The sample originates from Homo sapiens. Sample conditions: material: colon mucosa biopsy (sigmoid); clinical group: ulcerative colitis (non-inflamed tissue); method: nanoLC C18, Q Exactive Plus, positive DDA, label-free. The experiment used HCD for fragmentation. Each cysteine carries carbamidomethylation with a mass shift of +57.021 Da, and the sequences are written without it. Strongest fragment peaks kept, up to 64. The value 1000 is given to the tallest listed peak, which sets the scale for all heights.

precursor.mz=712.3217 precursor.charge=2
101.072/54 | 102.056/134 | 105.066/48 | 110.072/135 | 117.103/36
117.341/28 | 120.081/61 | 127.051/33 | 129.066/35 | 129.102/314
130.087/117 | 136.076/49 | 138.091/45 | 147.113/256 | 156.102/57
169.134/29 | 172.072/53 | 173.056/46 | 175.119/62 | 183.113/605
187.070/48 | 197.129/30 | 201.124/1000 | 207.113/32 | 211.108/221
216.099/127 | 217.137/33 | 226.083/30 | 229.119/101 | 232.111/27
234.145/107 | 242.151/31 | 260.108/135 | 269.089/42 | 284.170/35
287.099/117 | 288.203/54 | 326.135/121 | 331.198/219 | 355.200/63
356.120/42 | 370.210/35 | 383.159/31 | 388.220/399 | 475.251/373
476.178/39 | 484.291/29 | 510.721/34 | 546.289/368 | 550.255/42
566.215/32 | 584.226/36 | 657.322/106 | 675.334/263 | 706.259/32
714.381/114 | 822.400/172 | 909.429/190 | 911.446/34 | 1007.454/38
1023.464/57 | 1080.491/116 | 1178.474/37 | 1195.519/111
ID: EVDGNSFEASGPSK (prob. 99%)
Chemical formula: C59H90N16O25 | Monoisotopic mass: 1422.6263 Da | Mass error: +1.8 ppm | Matched intensity: 70% | Backbone bonds with an ion: 12 of 13 | Protein's organism: Homo sapiens | Observed mass: 1422.629 Da
Marked peaks: [(147.113, "y1"), (234.145, "y2"), (331.198, "y3"), (388.220, "y4"), (475.251, "y5"), (546.289, "y6"), (675.334, "y7"), (822.400, "y8"), (909.429, "y9"), (1023.464, "y10"), (1080.491, "y11"), (1195.519, "y12"), (229.119, "b2"), (129.102, "y1-H2O"), (130.087, "y1-NH3"), (370.210, "y4-H2O"), (657.322, "y7-H2O"), (211.108, "b2-H2O"), (326.135, "b3-H2O"), (383.159, "b4-H2O"), (584.226, "b6-H2O"), (102.056, "a1"), (201.124, "a2"), (172.072, "int GN"), (173.056, "int DG"), (216.099, "int ASG"), (287.099, "int DGN"), (120.081, "Imm-F")]